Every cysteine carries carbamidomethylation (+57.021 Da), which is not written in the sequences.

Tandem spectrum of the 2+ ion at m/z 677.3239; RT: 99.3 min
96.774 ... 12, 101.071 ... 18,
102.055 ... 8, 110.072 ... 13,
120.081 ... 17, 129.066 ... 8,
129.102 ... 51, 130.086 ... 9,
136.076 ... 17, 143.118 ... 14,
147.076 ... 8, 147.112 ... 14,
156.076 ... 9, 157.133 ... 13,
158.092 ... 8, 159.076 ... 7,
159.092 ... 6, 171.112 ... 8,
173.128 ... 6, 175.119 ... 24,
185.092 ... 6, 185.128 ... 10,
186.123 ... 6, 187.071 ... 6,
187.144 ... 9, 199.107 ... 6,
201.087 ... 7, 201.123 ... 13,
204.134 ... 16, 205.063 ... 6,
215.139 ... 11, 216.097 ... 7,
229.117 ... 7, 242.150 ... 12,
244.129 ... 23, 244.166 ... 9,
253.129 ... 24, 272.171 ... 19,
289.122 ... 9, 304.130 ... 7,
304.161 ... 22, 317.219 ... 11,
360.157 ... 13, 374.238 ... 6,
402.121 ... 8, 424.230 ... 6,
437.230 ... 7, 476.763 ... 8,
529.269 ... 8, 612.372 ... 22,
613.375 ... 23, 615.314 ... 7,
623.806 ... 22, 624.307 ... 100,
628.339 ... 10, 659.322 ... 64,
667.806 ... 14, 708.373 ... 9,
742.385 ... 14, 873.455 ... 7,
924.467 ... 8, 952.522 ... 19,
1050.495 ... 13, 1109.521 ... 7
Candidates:
1. DGNDPINVEQPR (confidence 0.90)
Mods: none
Theoretical neutral mass: 1352.6321 Da
Mass error: +0.9 ppm
Matched intensity: 16%
Backbone bonds with an ion: 6 of 11
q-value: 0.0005
Peak identities:
m/z 175.119: y1
m/z 272.171: y2
m/z 952.522: y8
m/z 101.071: imm. Q
m/z 742.385: y6
m/z 628.339: y5
m/z 529.269: y4
m/z 476.763: y8++
m/z 158.092: y1-NH3
m/z 402.121: b4
m/z 102.055: imm. E

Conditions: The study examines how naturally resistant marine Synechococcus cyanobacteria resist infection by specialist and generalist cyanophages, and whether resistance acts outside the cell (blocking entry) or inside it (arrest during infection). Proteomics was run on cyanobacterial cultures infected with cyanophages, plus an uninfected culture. Sample conditions: organism: Synechococcus; treatment: cyanophage infection. Proteins were digested with trypsin. MS instrument: Q Exactive | fragmentation: HCD.